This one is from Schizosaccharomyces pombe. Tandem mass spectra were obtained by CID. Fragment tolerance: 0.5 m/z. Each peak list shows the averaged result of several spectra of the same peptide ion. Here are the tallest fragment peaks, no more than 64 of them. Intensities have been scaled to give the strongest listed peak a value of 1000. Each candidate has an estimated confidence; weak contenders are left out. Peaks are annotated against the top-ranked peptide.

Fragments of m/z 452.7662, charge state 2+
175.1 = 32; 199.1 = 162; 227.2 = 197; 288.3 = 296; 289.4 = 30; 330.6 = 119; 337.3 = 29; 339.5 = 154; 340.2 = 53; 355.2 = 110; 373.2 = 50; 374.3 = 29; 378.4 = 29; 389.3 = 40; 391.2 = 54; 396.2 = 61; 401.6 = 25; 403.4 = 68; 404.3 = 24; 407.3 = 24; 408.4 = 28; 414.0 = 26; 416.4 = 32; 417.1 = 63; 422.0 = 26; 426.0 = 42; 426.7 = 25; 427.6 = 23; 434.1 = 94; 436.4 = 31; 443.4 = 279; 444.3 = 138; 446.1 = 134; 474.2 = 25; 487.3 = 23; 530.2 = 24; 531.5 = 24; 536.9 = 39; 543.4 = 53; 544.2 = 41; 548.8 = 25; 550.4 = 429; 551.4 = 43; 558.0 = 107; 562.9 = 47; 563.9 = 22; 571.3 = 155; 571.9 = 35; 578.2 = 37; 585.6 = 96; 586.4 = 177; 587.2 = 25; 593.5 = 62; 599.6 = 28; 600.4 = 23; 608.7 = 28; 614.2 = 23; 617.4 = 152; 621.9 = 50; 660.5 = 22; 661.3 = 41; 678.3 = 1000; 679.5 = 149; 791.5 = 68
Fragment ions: y_1 (175.1); a_2 (199.1); b_2 (227.2); y_2 (288.3); b_3-H2O (337.3); b_3 (355.2); y_3 (403.4); y_3 isotope (404.3); y_4 (550.4); y_4 isotope (551.4); b_5 (617.4); y_5-H2O (660.5); y_5 (678.3); y_6 (791.5)
Top hit: ILQFDIR
ID confidence: 99%
Mods: none; From protein: Pre-mRNA-processing factor 17 (prp17, O43071); Protein positions: 378-384; Organism: Schizosaccharomyces pombe; Order taken from the database: none